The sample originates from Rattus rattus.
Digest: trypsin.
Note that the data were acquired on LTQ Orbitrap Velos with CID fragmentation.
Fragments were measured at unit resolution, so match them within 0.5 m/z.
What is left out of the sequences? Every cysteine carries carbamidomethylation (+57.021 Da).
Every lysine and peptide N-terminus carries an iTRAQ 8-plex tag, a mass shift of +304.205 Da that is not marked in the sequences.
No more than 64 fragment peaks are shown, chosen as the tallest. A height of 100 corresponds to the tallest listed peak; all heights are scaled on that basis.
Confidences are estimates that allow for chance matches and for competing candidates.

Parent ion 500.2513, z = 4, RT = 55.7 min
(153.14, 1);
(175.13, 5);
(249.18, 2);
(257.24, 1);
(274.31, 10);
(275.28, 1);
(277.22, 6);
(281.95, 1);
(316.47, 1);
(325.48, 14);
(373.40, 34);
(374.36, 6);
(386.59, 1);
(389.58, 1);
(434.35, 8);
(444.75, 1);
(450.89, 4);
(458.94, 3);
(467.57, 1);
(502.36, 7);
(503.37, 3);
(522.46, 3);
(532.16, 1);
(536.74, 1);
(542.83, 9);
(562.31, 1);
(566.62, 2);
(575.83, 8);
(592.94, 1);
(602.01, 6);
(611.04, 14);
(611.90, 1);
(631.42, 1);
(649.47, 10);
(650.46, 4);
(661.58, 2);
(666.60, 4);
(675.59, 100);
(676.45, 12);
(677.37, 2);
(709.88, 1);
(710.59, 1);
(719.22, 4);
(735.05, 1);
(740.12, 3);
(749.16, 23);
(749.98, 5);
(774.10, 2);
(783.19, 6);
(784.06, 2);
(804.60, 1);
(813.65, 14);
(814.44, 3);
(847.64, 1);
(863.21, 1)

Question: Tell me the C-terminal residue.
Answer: Arginine, R.

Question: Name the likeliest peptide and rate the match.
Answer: EGADFHTSAEFEVVR
Confidence: secure

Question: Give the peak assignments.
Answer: y1 at 175.13; y2 at 274.31; y5^2 at 325.48; y3 at 373.40; y3 iso1 at 374.36; b1 at 434.35; y4 at 502.36; b9-H2O^2 at 602.01; b9^2 at 611.04; y5 at 649.47; y5 iso1 at 650.46; y11^2 at 661.58; b10^2 at 675.59; y12^2 at 719.22; b11-H2O^2 at 740.12; b11^2 at 749.16; y14-H2O^2 at 774.10; y14^2 at 783.19; b12^2 at 813.65

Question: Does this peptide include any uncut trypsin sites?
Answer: None.

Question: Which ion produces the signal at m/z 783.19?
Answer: m/z: 783.19 | Ion: y14^2 | Description: the last 14 residues (GADFHTSAEFEVVR), charge 2+

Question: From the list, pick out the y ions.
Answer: y1, y2, y3, y4, y5, y11, y12 and y14.

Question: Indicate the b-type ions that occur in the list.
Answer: b1, b9, b10, b11 and b12.